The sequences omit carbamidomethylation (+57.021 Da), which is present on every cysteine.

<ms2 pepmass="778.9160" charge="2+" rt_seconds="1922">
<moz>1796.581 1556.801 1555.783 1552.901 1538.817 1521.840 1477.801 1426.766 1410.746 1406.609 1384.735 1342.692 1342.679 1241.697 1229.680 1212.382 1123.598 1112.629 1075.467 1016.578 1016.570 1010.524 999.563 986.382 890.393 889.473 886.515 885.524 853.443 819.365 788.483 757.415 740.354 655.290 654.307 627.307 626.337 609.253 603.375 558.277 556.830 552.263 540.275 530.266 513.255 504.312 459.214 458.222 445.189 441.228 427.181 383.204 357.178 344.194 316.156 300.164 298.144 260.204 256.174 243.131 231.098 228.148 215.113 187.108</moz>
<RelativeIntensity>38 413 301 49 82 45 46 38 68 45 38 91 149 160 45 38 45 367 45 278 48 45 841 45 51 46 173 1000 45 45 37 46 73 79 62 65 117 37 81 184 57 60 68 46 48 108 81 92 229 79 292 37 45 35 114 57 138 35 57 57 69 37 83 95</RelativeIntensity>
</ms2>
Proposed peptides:
* DVTEINPNAVMIIK	99%
Modifications: none | Chemical formula: C68H117N17O22S | Calculated mass: 1555.8280 Da | Error: -6.8 ppm
Interpreted peaks: 187.108 = a(2) | 231.098 = internal TE | 243.131 = internal EI | 260.204 = y(2) | 298.144 = b(3)-H2O | 316.156 = b(3) | 357.178 = internal EIN | 427.181 = b(4)-H2O | 445.189 = b(4) | 458.222 = internal TEIN | 504.312 = y(4) | 513.255 = internal PNAVM | 540.275 = b(5)-H2O | 556.830 = y(10)^2 | 558.277 = b(5) | 603.375 = y(5) | 626.337 = internal PNAVMI | 654.307 = b(6)-H2O | 655.290 = b(6)-NH3 | 788.483 = y(7) | 885.524 = y(8) | 886.515 = y(8) 13C | 999.563 = y(9) | 1112.629 = y(10) | 1241.697 = y(11) | 1342.692 = y(12) | 1410.746 = b(13)

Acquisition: Taxon: Klebsiella pneumoniae subsp. pneumoniae KP5-1. Protease for the digest: trypsin. The instrument was TripleTOF 5600.